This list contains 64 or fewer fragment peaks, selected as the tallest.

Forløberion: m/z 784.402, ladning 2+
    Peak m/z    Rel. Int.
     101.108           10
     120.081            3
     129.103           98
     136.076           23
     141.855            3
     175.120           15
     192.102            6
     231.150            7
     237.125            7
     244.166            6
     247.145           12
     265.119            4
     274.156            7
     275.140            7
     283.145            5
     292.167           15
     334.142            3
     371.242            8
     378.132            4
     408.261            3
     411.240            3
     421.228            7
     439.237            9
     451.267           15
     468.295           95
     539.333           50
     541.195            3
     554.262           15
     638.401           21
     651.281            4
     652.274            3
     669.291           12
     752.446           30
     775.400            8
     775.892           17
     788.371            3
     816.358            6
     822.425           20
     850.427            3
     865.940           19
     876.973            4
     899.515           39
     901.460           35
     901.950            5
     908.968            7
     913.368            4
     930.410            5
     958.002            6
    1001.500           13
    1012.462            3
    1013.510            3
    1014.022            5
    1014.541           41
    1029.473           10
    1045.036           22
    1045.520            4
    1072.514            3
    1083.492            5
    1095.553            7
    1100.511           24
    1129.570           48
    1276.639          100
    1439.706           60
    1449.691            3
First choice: KYFDDFNVAPPVR
Confidence: high
Molecular formula: C74H106N18O20 | Calculated mass: 1566.7831 Da | Source protein: DsrC-like domain (DEACI_0677, A0A8S0W1W2) | Order not shown by the fragments: P11-V12
Fragment ions: 101.108 is a1, 120.081 is F immonium, 136.076 is Y immonium, 175.120 is y1, 274.156 is b2-H2O, 275.140 is b2-NH3, 292.167 is b2, 371.242 is y3, 378.132 is internal-FDD, 411.240 is a3, 421.228 is b3-H2O, 439.237 is b3, 451.267 is y4-NH3, 468.295 is y4, 539.333 is y5, 541.195 is internal-YFDD, 554.262 is b4, 638.401 is y6, 651.281 is b5-H2O, 669.291 is b5, 752.446 is y7, 775.400 is precursor-H2O 2+, 775.892 is precursor-NH3 2+, 816.358 is b6, 899.515 is y8, 930.410 is b7, 1014.541 is y9, 1029.473 is b8, 1072.514 is a9, 1083.492 is b9-NH3, 1100.511 is b9, 1129.570 is y10, 1276.639 is y11, 1439.706 is y12

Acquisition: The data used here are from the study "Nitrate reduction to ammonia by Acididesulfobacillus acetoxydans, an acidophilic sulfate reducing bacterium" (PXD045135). The sample material stems from Acididesulfobacillus acetoxydans. Acididesulfobacillus acetoxydans, an acidophilic sulfate reducer, was grown with nitrate or sulfate as electron acceptor to find enzymes of dissimilatory nitrate reduction to ammonium. Comparative proteomics of four biological replicates per condition was performed. The sample: strain: DSM 29876; material: cells; medium: anoxic basal medium with glycerol and yeast extract; time: mid-exponential phase; treatment: nitrate as electron acceptor (20 mM nitrate). Digestion of the proteins employed trypsin. The instrument in this experiment was Orbitrap Exploris 480; ions were fragmented by HCD.